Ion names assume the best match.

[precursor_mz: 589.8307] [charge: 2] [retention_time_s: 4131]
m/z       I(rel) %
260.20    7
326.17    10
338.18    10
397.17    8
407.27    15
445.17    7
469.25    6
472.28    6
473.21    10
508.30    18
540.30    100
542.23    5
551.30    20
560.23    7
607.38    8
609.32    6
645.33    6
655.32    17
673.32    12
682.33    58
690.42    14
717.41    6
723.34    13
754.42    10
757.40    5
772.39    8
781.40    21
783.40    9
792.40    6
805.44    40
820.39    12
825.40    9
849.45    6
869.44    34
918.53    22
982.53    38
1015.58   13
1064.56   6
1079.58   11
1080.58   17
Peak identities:
mz,ion
260.20,y2
326.17,int. PLD
407.27,y3
473.21,int. PLDM(+15.99)
508.30,y9-CH4SO²⁺
540.30,y9²⁺
607.38,y5
673.32,int. PLDM(+15.99)SL
690.42,y6-CH4SO
754.42,y6
772.39,b7
805.44,y7-CH4SO
869.44,y7
918.53,y8-CH4SO
982.53,y8
1015.58,y9-CH4SO
1079.58,y9
Proposed peptides:
1. VPLDM(+15.99)SLFLK | 99%
Modifications: oxidation on M5 | Theoretical neutral mass: 1177.6417 Da | Error: +4.4 ppm | Share of listed intensity explained: 58% | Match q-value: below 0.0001 | Source protein: Unconventional myosin-Va (MYO5A, Q9Y4I1) | Protein positions: 1148-1157 | Protein's organism: Homo sapiens | Measured neutral mass: 1177.647 Da | Stretches of unproven order: S6-L7, L9-K10

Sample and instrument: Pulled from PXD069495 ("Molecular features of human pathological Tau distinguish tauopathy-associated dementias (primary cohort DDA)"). Organism: Homo sapiens. The sample: material: cerebral cortex; clinical group: Alzheimer disease; extract: sarkosyl-insoluble fraction. Digest: trypsin. Instrument of acquisition: timsTOF Pro.